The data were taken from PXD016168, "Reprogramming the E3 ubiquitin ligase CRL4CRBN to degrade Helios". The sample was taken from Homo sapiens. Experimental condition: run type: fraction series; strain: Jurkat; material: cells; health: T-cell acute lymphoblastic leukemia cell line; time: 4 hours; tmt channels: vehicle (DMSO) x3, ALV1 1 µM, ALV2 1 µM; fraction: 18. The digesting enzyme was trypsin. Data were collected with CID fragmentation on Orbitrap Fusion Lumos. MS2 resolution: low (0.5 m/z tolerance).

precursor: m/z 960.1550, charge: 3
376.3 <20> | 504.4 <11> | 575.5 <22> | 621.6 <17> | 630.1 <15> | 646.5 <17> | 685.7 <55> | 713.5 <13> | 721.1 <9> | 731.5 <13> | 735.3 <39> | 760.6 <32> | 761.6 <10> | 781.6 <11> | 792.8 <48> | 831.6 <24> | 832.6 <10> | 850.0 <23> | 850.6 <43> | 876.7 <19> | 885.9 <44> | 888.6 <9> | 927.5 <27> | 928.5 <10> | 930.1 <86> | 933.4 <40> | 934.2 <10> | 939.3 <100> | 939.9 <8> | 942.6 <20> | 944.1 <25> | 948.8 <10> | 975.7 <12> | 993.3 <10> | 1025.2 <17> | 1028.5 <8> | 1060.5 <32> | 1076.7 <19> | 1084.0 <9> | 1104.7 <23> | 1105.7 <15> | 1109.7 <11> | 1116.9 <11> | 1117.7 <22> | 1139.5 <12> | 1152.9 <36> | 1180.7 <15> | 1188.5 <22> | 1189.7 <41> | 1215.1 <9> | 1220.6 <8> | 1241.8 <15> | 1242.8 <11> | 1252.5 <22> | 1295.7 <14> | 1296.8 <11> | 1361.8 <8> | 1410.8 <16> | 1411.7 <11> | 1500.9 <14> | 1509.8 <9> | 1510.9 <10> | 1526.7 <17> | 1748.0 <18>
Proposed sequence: (tmt)-ILQEYVEHQVDDAMM(ox)ANAAQK(tmt) 70% / (tmt)-ILQEYVEHQVDDAM(ox)MANAAQK(tmt) 30%
Protein match: Asparagine synthetase [glutamine-hydrolyzing] (ASNS, P08243); Residues: 484-504; Protein's organism: Homo sapiens
Interpreted peaks (first sequence): y1 = 376.3; y2 = 504.4; y3 = 575.5; y4 = 646.5; y5 = 760.6; y6 = 831.6; y8 = 1109.7; y9 = 1180.7; y10 = 1295.7; y11 = 1410.8; y12 = 1509.8; b4 = 713.5; b6 = 975.7; b7 = 1104.7; b8 = 1241.8; b8²⁺ = 621.6; b9²⁺ = 685.7; b10²⁺ = 735.3; b11²⁺ = 792.8; b12²⁺ = 850.0; b13²⁺ = 885.9; b16²⁺ = 1060.5; b18²⁺ = 1152.9; b19²⁺ = 1188.5; b20²⁺ = 1252.5; a7 = 1076.7; b5 or b13-H2O²⁺ = 876.7; y5+i = 761.6; y6+i = 832.6; b7+i = 1105.7; b8+i = 1242.8; y10+i = 1296.8; y11+i = 1411.7; y12+i = 1510.9